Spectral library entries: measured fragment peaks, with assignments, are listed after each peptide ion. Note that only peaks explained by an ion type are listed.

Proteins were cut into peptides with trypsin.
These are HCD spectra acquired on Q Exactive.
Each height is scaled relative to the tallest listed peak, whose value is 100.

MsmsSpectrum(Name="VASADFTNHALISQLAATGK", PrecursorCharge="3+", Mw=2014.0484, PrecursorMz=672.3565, peak_list=[(143.117, 50, "a_2"), (147.112, 7, "y_1"), (159.076, 8, "internal AS"), (171.112, 42, "b_2"), (173.091, 9, "internal AT"), (173.128, 7, "internal IS-CO"), (201.123, 11, "internal IS"), (204.134, 12, "y_2"), (216.097, 9, "internal TN"), (258.144, 8, "b_3"), (305.181, 15, "y_3"), (376.218, 13, "y_4"), (447.256, 11, "y_5"), (560.341, 11, "y_6"), (712.892, 8, "y_14^2"), (775.430, 28, "y_8"), (786.430, 19, "y_15^2"), (835.428, 14, "y_16-NH3^2"), (843.942, 22, "y_16^2"), (879.460, 21, "y_17^2"), (888.514, 20, "y_9"), (913.975, 7, "y_18-H2O^2"), (914.467, 14, "y_18-NH3^2"), (922.975, 100, "y_18^2"), (949.488, 8, "y_19-H2O^2"), (958.493, 42, "y_19^2"), (1001.599, 15, "y_10"), (1072.638, 11, "y_11")])
Confidence: near certain

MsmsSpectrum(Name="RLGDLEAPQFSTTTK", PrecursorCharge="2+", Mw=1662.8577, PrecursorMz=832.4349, peak_list=[(120.081, 19, "immonium F"), (129.102, 28, "y_1-H2O"), (130.086, 17, "y_1-NH3"), (147.112, 35, "y_1"), (171.112, 5, "internal LG"), (226.118, 11, "internal PQ"), (230.149, 12, "y_2-H2O"), (248.159, 46, "y_2"), (349.207, 36, "y_3"), (442.239, 100, "b_4"), (450.253, 21, "y_4"), (490.760, 9, "b_9^2"), (537.286, 29, "y_5"), (555.318, 5, "b_5"), (564.293, 22, "b_10^2"), (598.801, 7, "b_11-H2O^2"), (607.809, 11, "b_11^2"), (649.328, 9, "b_12-H2O^2"), (684.361, 54, "b_6"), (699.851, 19, "b_13-H2O^2"), (750.373, 18, "b_14-H2O^2"), (755.401, 73, "b_7"), (823.429, 63, "prec-H2O^2"), (823.924, 93, "prec-NH3^2"), (909.462, 40, "y_8"), (980.506, 55, "b_9"), (1099.581, 8, "a_10"), (1110.549, 5, "b_10-NH3"), (1127.580, 29, "b_10"), (1196.604, 5, "b_11-H2O"), (1214.615, 21, "b_11"), (1222.626, 49, "y_11"), (1287.668, 5, "a_12"), (1297.646, 5, "b_12-H2O"), (1315.659, 21, "b_12"), (1388.718, 5, "a_13"), (1389.713, 5, "a_13 M+1"), (1398.694, 5, "b_13-H2O"), (1399.692, 5, "b_13-H2O M+1"), (1416.705, 25, "b_13"), (1517.752, 15, "b_14")])
Confidence: near certain

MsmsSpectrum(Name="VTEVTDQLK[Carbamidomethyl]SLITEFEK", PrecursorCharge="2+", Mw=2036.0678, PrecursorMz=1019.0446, peak_list=[(147.112, 25, "y_1"), (183.112, 26, "b_2-H2O"), (201.122, 31, "b_2"), (213.086, 17, "internal TE-H2O"), (231.096, 13, "internal TE"), (258.144, 19, "y_2-H2O"), (312.154, 61, "b_3-H2O"), (330.164, 69, "b_3"), (401.236, 19, "a_4"), (423.222, 70, "y_3"), (429.234, 34, "b_4"), (530.279, 17, "b_5"), (552.264, 32, "y_4"), (645.307, 21, "b_6"), (653.310, 100, "y_5"), (754.402, 22, "y_12^2"), (766.397, 37, "y_6"), (773.364, 27, "b_7"), (804.923, 55, "y_13^2"), (854.459, 48, "y_14^2"), (879.480, 25, "y_7"), (886.450, 33, "b_8"), (918.980, 49, "y_15^2"), (966.510, 97, "y_8"), (969.501, 38, "y_16^2"), (1010.034, 53, "prec-H2O^2"), (1151.626, 83, "y_9"), (1158.593, 18, "b_10"), (1253.668, 22, "b_11-H2O"), (1264.714, 42, "y_10"), (1271.680, 26, "b_11"), (1384.761, 42, "b_12"), (1392.768, 39, "y_11"), (1507.789, 41, "y_12"), (1608.844, 70, "y_13"), (1614.852, 16, "b_14")])
Confidence: very likely

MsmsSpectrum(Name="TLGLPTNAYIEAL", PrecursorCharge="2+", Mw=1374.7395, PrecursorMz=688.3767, peak_list=[(102.055, 34, "immonium E"), (132.101, 100, "y_1"), (136.075, 53, "immonium Y"), (173.091, 8, "internal EA-CO"), (183.076, 9, "internal EA-H2O"), (185.127, 6, "y_2-H2O"), (187.143, 57, "a_2"), (201.086, 16, "internal EA"), (203.138, 85, "y_2"), (215.138, 51, "b_2"), (243.133, 34, "internal IE"), (272.159, 86, "b_3"), (313.148, 12, "internal PTN"), (314.170, 23, "y_3-H2O"), (332.181, 10, "y_3"), (357.248, 38, "a_4"), (384.186, 23, "internal PTNA"), (385.245, 21, "b_4"), (406.195, 8, "internal YIE"), (547.247, 30, "internal PTNAY"), (660.331, 26, "internal PTNAYI"), (750.408, 8, "b_8-H2O"), (751.401, 12, "b_8-NH3"), (768.422, 33, "b_8"), (903.492, 10, "a_9"), (913.472, 18, "b_9-H2O"), (914.459, 23, "b_9-NH3"), (931.484, 42, "b_9"), (991.502, 8, "y_9"), (1044.570, 25, "b_10"), (1173.602, 10, "b_11")])
Confidence: near certain